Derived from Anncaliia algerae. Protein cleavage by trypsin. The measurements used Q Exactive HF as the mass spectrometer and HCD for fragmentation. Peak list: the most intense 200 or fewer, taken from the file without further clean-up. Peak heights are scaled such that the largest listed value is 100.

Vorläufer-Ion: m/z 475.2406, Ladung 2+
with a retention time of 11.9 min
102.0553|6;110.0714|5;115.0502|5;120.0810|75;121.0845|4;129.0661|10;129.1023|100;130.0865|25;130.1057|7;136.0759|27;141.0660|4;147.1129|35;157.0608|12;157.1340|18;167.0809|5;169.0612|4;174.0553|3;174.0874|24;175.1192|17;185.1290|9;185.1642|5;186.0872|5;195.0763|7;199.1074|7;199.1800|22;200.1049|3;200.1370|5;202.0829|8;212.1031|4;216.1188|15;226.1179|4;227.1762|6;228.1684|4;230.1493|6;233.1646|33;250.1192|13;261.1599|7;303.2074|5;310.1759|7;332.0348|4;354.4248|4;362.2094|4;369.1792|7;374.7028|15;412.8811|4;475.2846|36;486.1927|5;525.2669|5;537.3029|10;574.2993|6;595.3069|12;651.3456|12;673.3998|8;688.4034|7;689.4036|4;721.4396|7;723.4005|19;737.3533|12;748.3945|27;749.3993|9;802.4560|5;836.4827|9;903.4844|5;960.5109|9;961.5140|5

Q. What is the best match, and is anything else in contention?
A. NSPNSFGVK
Confidence in the match: near certain

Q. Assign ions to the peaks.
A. imm(F) (120.0810); imm(F) 13C (121.0845); y1-18 (129.1023); y1-17 (130.0865); y1-18 13C (130.1057); y1 (147.1129); a2 (174.0874); b2 (202.0829); y2-18 (228.1684); y7^2 (374.7028); y5 (537.3029); y6 (651.3456); y7 (748.3945); y7 13C (749.3993)

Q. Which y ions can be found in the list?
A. y1, y5, y6 and y7.